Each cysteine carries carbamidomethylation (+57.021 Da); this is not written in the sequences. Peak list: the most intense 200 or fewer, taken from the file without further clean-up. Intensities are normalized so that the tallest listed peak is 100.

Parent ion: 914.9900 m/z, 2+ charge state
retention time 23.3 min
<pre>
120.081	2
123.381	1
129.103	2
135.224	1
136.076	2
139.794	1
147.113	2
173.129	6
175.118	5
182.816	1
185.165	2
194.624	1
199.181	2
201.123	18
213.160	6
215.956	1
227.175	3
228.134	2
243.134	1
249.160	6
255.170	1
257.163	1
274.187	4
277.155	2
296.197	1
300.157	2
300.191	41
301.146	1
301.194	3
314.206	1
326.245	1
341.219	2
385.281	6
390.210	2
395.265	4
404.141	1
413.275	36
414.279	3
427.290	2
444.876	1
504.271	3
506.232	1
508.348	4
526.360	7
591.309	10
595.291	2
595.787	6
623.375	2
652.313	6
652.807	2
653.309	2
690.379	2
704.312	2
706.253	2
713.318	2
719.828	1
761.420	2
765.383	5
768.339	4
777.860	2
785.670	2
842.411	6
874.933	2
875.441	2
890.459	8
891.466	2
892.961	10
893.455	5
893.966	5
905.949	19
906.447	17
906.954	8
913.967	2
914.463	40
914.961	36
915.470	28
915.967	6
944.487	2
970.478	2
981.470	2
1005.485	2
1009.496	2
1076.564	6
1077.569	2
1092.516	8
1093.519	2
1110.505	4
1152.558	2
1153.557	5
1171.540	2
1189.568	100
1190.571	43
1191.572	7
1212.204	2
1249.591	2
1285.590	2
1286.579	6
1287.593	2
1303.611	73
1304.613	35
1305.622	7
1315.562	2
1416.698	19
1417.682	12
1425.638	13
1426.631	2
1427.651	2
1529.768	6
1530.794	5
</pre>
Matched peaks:
- 173.129: a2
- 175.118: y1
- 185.165: internal VL-CO
- 199.181: internal LI-CO
- 201.123: b2
- 213.160: internal VL
- 227.175: internal LI
- 228.134: internal IN
- 257.163: y2-NH3
- 274.187: y2
- 300.157: internal EAV
- 300.191: b3
- 301.194: b3 iso1
- 326.245: internal VLI
- 341.219: internal LIN
- 385.281: a4
- 395.265: b4-H2O
- 413.275: b4
- 414.279: b4 iso1
- 504.271: y4
- 508.348: b5-H2O
- 526.360: b5
- 591.309: y5
- 595.291: y11(2+)
- 623.375: b6-NH3
- 652.313: y12(2+)
- 690.379: y6
- 761.420: y7
- 890.459: y8
- 891.466: y8 iso1
- 1005.485: y9
- 1092.516: y10
- 1093.519: y10 iso1
- 1189.568: y11
- 1190.571: y11 iso1
- 1191.572: y11 iso2
- 1285.590: y12-H2O
- 1286.579: y12-NH3
- 1287.593: y12-NH3 iso1
- 1303.611: y12
- 1304.613: y12 iso1
- 1305.622: y12 iso2
- 1416.698: y13
- 1529.768: y14
Match: TVVLINPSDEAVSTEVR
Estimated probability: 99%
Mods: none
Molecular formula: C78H133N21O29
Precursor error: +4.2 ppm
Bond coverage: 14 of 16
Taxon: Homo sapiens
Residues the ladder does not order: T1-V2, T14-E15

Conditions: The sample was taken from Homo sapiens. Experimental condition: run type: fraction series; strain: HEK293; material: cells; fraction: 06. These are HCD spectra.